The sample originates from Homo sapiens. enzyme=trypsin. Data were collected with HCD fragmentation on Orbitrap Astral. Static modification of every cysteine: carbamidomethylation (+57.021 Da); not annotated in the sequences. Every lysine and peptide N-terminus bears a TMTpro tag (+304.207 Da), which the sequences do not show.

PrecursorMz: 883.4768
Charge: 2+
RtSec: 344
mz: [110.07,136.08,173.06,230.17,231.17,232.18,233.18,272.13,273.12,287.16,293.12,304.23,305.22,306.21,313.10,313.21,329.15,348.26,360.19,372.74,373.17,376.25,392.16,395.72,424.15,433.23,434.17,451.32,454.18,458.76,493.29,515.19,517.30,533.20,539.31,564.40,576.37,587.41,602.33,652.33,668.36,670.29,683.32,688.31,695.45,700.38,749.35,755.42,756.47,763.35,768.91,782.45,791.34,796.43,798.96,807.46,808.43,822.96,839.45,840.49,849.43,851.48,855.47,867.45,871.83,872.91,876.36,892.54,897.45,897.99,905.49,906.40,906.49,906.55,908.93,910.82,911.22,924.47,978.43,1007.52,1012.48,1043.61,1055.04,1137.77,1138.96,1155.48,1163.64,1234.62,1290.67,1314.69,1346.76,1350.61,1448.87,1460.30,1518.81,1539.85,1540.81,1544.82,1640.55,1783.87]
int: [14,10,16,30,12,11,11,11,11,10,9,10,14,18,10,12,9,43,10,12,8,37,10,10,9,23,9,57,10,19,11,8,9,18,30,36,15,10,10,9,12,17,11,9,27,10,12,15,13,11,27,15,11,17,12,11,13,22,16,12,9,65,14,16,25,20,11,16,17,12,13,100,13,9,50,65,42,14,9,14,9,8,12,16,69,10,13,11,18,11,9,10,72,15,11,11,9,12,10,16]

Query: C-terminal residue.
K = lysine.

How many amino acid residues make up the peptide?
It contains 10 residues.

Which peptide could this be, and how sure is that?
AYEQAGM[Oxidation]MLK, 0.95

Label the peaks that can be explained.
- y1, 451.32
- y2, 564.40
- y3, 695.45
- b1, 376.25
- b2, 539.31
- b3, 668.36
- b4, 796.43
- b5, 867.45
- b6, 924.47
- y8-64, 1163.64
- b5-18, 849.43
- b7-64, 1007.52
- a1, 348.26
- a5, 839.45
- prec-64^2, 851.48
- imm(Y), 136.08
- tag ion, 305.22

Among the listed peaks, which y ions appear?
y1, y2 and y3.

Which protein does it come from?
Gamma-soluble NSF attachment protein (NAPG, Q99747), residues 77 to 86.

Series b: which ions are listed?
b1, b2, b3, b4, b5 and b6.

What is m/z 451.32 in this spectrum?
It is y1 at m/z 451.32: the last residue (K), charge 1+.